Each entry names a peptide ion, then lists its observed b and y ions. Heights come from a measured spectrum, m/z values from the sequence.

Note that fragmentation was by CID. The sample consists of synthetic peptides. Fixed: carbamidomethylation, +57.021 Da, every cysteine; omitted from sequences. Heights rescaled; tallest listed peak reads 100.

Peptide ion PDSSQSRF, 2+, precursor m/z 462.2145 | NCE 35
m/z: 166.086 height: 17 annotation: y1
m/z: 213.087 height: 37 annotation: b2
m/z: 300.119 height: 20 annotation: b3
m/z: 322.187 height: 3 annotation: y2
m/z: 356.175 height: 3 annotation: y6++
m/z: 379.675 height: 80 annotation: b7++
m/z: 387.151 height: 7 annotation: b4
m/z: 409.219 height: 47 annotation: y3
m/z: 413.688 height: 7 annotation: y7++
m/z: 515.210 height: 7 annotation: b5
m/z: 537.278 height: 40 annotation: y4
m/z: 624.310 height: 27 annotation: y5
m/z: 711.342 height: 100 annotation: y6
m/z: 758.343 height: 10 annotation: b7
m/z: 826.369 height: 43 annotation: y7

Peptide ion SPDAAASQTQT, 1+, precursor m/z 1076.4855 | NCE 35
m/z: 349.172 height: 2 annotation: y3
m/z: 442.193 height: 7 annotation: b5
m/z: 477.230 height: 1 annotation: y4
m/z: 513.230 height: 21 annotation: b6
m/z: 564.262 height: 15 annotation: y5
m/z: 600.262 height: 14 annotation: b7
m/z: 635.299 height: 6 annotation: y6
m/z: 706.337 height: 5 annotation: y7
m/z: 728.321 height: 59 annotation: b8
m/z: 777.374 height: 13 annotation: y8
m/z: 829.369 height: 49 annotation: b9
m/z: 892.401 height: 9 annotation: y9
m/z: 957.427 height: 100 annotation: b10

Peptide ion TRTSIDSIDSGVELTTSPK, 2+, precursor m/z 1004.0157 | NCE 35
m/z: 331.198 height: 5 annotation: y3
m/z: 432.245 height: 4 annotation: y4
m/z: 446.236 height: 2 annotation: b4
m/z: 466.258 height: 1 annotation: y9++
m/z: 495.249 height: 2 annotation: b9++
m/z: 509.774 height: 2 annotation: y10++
m/z: 533.293 height: 10 annotation: y5
m/z: 538.765 height: 2 annotation: b10++
m/z: 559.320 height: 8 annotation: b5
m/z: 616.810 height: 4 annotation: b12++
m/z: 623.830 height: 1 annotation: y12++
m/z: 646.377 height: 15 annotation: y6
m/z: 667.346 height: 3 annotation: y13++
m/z: 674.347 height: 96 annotation: b6
m/z: 681.331 height: 4 annotation: b13++
m/z: 724.859 height: 1 annotation: y14++
m/z: 737.873 height: 2 annotation: b14++
m/z: 761.379 height: 8 annotation: b7
m/z: 775.420 height: 14 annotation: y7
m/z: 781.401 height: 3 annotation: y15++
m/z: 788.397 height: 4 annotation: b15++
m/z: 824.917 height: 1 annotation: y16++
m/z: 838.921 height: 6 annotation: b16++
m/z: 874.463 height: 16 annotation: b8
m/z: 875.441 height: 9 annotation: y17++
m/z: 882.437 height: 15 annotation: b17++
m/z: 930.963 height: 8 annotation: b18++
m/z: 931.509 height: 9 annotation: y9
m/z: 953.492 height: 6 annotation: y18++
m/z: 989.490 height: 100 annotation: b9
m/z: 1018.542 height: 58 annotation: y10
m/z: 1076.522 height: 7 annotation: b10
m/z: 1133.568 height: 16 annotation: y11
m/z: 1232.612 height: 18 annotation: b12
m/z: 1246.652 height: 3 annotation: y12
m/z: 1333.685 height: 80 annotation: y13
m/z: 1361.654 height: 33 annotation: b13
m/z: 1448.712 height: 8 annotation: y14
m/z: 1474.738 height: 17 annotation: b14
m/z: 1561.796 height: 3 annotation: y15
m/z: 1575.786 height: 10 annotation: b15
m/z: 1648.828 height: 2 annotation: y16
m/z: 1676.834 height: 6 annotation: b16
m/z: 1749.875 height: 4 annotation: y17
m/z: 1763.866 height: 22 annotation: b17
m/z: 1860.919 height: 2 annotation: b18

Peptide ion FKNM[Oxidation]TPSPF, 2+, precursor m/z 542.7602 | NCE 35
m/z: 166.086 height: 8 annotation: y1
m/z: 263.139 height: 100 annotation: y2
m/z: 269.128 height: 2 annotation: b4++
m/z: 276.171 height: 17 annotation: b2
m/z: 319.652 height: 2 annotation: b5++
m/z: 350.171 height: 6 annotation: y3
m/z: 368.178 height: 2 annotation: b6++
m/z: 390.214 height: 5 annotation: b3
m/z: 411.694 height: 6 annotation: b7++
m/z: 447.224 height: 53 annotation: y4
m/z: 460.221 height: 33 annotation: b8++
m/z: 469.226 height: 17 annotation: y8++
m/z: 537.249 height: 6 annotation: b4
m/z: 548.271 height: 2 annotation: y5
m/z: 638.297 height: 39 annotation: b5
m/z: 695.307 height: 3 annotation: y6
m/z: 735.349 height: 5 annotation: b6
m/z: 809.350 height: 25 annotation: y7
m/z: 822.381 height: 78 annotation: b7
m/z: 919.434 height: 7 annotation: b8
m/z: 937.445 height: 5 annotation: y8

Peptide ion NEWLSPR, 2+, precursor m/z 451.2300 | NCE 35
m/z: 175.119 height: 1 annotation: y1
m/z: 244.093 height: 36 annotation: b2
m/z: 272.172 height: 12 annotation: y2
m/z: 329.687 height: 3 annotation: y5++
m/z: 359.204 height: 53 annotation: y3
m/z: 394.208 height: 3 annotation: y6++
m/z: 430.172 height: 51 annotation: b3
m/z: 472.288 height: 63 annotation: y4
m/z: 543.256 height: 31 annotation: b4
m/z: 630.288 height: 5 annotation: b5
m/z: 658.367 height: 100 annotation: y5

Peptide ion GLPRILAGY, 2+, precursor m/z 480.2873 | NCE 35
m/z: 171.113 height: 4 annotation: b2
m/z: 182.081 height: 14 annotation: y1
m/z: 239.103 height: 19 annotation: y2
m/z: 310.140 height: 16 annotation: y3
m/z: 389.750 height: 46 annotation: b8++
m/z: 395.235 height: 100 annotation: y7++
m/z: 423.224 height: 2 annotation: y4
m/z: 424.267 height: 2 annotation: b4
m/z: 451.777 height: 2 annotation: y8++
m/z: 536.308 height: 2 annotation: y5
m/z: 537.351 height: 3 annotation: b5
m/z: 650.435 height: 29 annotation: b6
m/z: 721.472 height: 29 annotation: b7
m/z: 778.493 height: 10 annotation: b8
m/z: 789.462 height: 23 annotation: y7

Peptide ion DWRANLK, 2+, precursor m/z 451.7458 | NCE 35
m/z: 147.113 height: 2 annotation: y1
m/z: 260.197 height: 1 annotation: y2
m/z: 394.232 height: 100 annotation: y6++
m/z: 601.378 height: 1 annotation: y5
m/z: 643.295 height: 3 annotation: b5
m/z: 756.379 height: 7 annotation: b6